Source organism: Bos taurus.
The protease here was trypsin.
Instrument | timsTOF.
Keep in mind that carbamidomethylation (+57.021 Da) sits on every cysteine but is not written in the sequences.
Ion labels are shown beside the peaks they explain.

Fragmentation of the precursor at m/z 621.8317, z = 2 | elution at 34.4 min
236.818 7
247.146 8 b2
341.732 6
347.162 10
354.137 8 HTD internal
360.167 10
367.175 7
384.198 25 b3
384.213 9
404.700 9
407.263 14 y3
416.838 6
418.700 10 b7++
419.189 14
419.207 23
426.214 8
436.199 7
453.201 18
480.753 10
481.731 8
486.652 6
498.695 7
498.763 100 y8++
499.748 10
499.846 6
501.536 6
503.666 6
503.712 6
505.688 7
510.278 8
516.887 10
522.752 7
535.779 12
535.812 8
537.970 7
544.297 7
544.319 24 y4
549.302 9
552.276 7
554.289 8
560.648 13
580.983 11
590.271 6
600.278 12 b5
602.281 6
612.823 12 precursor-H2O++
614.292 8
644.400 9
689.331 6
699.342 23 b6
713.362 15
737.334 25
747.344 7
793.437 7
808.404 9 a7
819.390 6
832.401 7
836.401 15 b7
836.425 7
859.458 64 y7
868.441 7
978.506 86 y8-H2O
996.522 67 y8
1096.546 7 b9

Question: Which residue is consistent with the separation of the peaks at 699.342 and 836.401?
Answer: Peak-to-peak difference 137.059; matches histidine (H), residue mass 137.059.

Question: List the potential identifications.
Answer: FVHTDVHFLK
Posterior probability: 99%

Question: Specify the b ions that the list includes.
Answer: b2, b3, b5, b6, b7 and b9.